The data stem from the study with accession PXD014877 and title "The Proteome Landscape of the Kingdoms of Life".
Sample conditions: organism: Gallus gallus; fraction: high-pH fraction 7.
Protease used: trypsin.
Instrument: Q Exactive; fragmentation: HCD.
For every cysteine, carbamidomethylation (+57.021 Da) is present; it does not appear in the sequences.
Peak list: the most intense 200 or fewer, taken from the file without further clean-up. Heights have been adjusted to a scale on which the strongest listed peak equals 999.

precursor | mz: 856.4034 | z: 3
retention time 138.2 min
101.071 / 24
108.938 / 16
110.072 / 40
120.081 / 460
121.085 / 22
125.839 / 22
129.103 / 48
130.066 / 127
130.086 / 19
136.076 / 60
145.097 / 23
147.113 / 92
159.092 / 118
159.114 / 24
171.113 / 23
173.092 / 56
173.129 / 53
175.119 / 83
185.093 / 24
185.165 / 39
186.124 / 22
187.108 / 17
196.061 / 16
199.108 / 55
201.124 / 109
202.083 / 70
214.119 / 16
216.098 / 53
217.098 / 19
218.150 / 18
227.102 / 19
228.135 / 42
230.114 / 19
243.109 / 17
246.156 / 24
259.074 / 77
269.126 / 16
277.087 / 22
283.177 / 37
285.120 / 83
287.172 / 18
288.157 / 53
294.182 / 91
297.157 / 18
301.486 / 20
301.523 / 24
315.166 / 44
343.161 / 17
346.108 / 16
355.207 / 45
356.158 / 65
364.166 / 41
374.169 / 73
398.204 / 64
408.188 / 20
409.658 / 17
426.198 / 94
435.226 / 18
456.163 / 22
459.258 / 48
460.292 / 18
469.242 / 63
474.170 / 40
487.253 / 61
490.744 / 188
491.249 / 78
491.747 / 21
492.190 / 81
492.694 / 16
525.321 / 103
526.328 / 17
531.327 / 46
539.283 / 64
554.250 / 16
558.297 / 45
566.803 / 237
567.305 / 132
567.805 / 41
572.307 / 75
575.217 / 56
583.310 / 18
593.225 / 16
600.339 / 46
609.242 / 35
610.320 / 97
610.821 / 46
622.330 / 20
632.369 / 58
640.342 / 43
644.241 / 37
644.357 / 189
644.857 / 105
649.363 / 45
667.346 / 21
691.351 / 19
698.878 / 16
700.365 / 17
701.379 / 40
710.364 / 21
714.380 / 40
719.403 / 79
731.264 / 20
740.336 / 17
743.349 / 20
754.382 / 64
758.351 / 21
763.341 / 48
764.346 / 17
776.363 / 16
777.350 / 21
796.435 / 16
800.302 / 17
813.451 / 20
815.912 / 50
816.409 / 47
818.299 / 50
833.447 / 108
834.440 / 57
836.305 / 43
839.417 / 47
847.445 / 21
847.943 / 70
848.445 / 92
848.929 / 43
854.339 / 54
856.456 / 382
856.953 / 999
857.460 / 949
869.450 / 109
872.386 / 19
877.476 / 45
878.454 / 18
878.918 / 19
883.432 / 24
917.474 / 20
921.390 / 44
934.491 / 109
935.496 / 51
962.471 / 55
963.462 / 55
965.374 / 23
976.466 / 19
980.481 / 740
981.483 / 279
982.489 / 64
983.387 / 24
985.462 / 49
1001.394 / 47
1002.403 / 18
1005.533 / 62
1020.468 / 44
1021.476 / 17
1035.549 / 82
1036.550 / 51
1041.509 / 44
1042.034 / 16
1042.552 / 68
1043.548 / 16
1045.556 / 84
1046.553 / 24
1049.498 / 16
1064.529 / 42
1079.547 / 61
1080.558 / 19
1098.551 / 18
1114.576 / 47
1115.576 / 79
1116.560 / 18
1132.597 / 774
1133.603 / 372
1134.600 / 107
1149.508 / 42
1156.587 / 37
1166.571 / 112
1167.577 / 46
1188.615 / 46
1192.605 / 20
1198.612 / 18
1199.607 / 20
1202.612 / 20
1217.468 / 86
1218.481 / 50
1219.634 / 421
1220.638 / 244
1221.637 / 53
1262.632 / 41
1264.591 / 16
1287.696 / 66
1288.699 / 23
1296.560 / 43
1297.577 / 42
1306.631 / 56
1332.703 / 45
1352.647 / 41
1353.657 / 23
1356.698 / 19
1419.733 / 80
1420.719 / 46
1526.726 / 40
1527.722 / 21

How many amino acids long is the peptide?
Its length is 24 residues.

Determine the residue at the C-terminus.
Arginine, written R.

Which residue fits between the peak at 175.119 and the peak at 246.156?
A difference of 71.037 is observed; it matches alanine (A), residue mass 71.037.

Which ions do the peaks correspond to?
175.119: y1 +R | 246.156: y2 +A | 460.292: y4 +TI | 531.327: y5 +A | 632.369: y6 +T | 719.403: y7 +S | 833.447: y8 +N | 934.491: y9 +T | 1035.549: y10 +T | 1132.597: y11 +P | 566.803: y11++ | 1219.634: y12 +S | 610.320: y12++ | 1332.703: y13 +I | 1419.733: y14 +S | 710.364: y14++ | 277.087: b2 +EM[+15.9949] | 593.225: b5 +SQT | 1001.394: b9 | 917.474: y9-NH3 | 1114.576: y11-H2O | 1115.576: y11-NH3 | 558.297: y11-NH3++ | 1202.612: y12-NH3 | 701.379: y14-H2O++ | 848.445: y16-H2O++ | 848.929: y16-NH3++ | 259.074: b2-H2O | 346.108: b3-H2O | 474.170: b4-H2O | 575.217: b5-H2O | 836.305: b8-H2O | 983.387: b9-H2O | 1217.468: b11-H2O | 288.157: int(SIS) | 374.169: int(NSTA) | 435.226: int(FSIS) | 101.071: immonium Q | 120.081: immonium F | 121.085: immonium F iso1 | 567.305: y11++ iso1 | 567.805: y11++ iso2 | 610.821: y12++ iso1 | 935.496: y9 iso1 | 1002.403: b9 iso1 | 1036.550: y10 iso1 | 1133.603: y11 iso1 | 1134.600: y11 iso2 | 1218.481: b11-H2O iso1 | 1220.638: y12 iso1 | 1221.637: y12 iso2

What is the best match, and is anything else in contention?
EM[+15.9949]SQTSSSFFSISPTTNSTATIAR
Probability: 0.99
Runners-up: none

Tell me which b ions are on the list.
b2, b5 and b9.

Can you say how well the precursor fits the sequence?
Compared with the calculated m/z (856.4025), the error amounts to +1.0 ppm.

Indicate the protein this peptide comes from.
Double-stranded RNA-binding protein Staufen homolog 2 (STAU2, A0A8V0XED3, Gallus gallus), residues 469 to 492.

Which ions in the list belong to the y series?
y1, y2, y4, y5, y6, y7, y8, y9, y10, y11, y12, y13 and y14.